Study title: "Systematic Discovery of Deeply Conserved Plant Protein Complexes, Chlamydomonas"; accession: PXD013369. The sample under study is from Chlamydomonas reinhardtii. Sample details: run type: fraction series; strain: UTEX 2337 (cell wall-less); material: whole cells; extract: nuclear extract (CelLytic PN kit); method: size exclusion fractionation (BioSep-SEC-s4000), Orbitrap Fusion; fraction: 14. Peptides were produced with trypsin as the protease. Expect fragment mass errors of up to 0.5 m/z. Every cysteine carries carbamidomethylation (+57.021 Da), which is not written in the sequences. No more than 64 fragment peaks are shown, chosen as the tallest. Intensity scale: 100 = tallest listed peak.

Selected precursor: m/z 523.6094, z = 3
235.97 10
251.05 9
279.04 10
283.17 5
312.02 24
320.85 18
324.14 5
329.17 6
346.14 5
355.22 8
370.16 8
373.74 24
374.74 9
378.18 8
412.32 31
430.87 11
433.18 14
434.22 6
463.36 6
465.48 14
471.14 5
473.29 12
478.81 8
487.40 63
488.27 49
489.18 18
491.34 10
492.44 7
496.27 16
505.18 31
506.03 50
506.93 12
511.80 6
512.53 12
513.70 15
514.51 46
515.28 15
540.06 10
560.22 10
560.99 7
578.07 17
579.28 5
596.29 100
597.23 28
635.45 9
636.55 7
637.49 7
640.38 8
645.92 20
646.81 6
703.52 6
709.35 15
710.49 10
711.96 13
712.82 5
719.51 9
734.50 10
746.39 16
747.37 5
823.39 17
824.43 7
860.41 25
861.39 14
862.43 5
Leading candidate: MFVLSPANIYNATK (99%)
Modified residues: none
Elemental formula: C72H113N17O20S
Error: -0.3 ppm
Cleavages seen: 10 of 13
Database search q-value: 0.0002
Species: Chlamydomonas reinhardtii
Peak annotations:
ion	m/z
y5	596.29
b9²⁺	487.40
y7²⁺	412.32
y5 13C	597.23
b8	860.41
b7²⁺	373.74
y12²⁺	645.92
y7	823.39
b7	746.39
y9²⁺	496.27
y6	709.35
b8 13C	861.39
y4	433.18
b13²⁺	711.96
b8²⁺	430.87
b2	279.04
b4	491.34
y10²⁺	540.06
a2	251.05
y13²⁺	719.51
y6²⁺	355.22
b3	378.18
y7 13C	824.43
b7 13C	747.37